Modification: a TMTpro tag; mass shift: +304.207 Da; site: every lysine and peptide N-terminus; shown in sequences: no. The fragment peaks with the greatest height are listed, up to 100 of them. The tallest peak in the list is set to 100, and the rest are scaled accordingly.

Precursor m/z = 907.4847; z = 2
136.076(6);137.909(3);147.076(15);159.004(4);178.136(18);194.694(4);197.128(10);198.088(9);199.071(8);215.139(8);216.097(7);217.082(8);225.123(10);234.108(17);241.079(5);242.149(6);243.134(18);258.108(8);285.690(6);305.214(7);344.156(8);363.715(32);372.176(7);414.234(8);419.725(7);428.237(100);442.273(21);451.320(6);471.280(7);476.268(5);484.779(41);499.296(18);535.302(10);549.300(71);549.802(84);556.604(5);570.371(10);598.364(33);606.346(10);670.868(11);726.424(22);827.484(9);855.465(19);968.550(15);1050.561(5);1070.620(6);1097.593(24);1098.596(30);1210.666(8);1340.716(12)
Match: HGVQELEIELQSQ
Confidence: 0.99
Competing matches: none in contention
Modified residues: only the fixed ones; Precursor error: +0.3 ppm; Share of listed intensity explained: 64%; Bonds covered: 10 of 12; Species: Homo sapiens; Measured neutral mass: 1812.955 Da; Peptide ends: one end was not made by the enzyme; Residues the ladder does not order: E9-Q11
Matched peaks: y1 = 147.076; y2 = 234.108; b1 = 442.273; b2 = 499.296; b3 = 598.364; b4 = 726.424; b5 = 855.465; b6 = 968.550; b6^2 = 484.779; b7 = 1097.593; b7^2 = 549.300; b8 = 1210.666; y2-18 = 216.097; y2-17 = 217.082; y3-18 = 344.156; b6-17^2 = 476.268; a3 = 570.371; internal EL-28 = 215.139; internal EL-18 = 225.123; internal LQ = 242.149; internal EL = 243.134; internal QE = 258.108; internal ELE = 372.176; intact tag = 305.214; b7^2 13C = 549.802; b7 13C = 1098.596

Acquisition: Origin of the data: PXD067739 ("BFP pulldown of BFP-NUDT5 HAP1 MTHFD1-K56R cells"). The sample analysed here came from Homo sapiens. Sample details: strain: HAP1; material: cells; genotype: MTHFD1 K56R; extract: BFP pulldown. Proteolytic enzyme: trypsin. For these measurements the instrument was Orbitrap Fusion Lumos and fragmentation was done by HCD.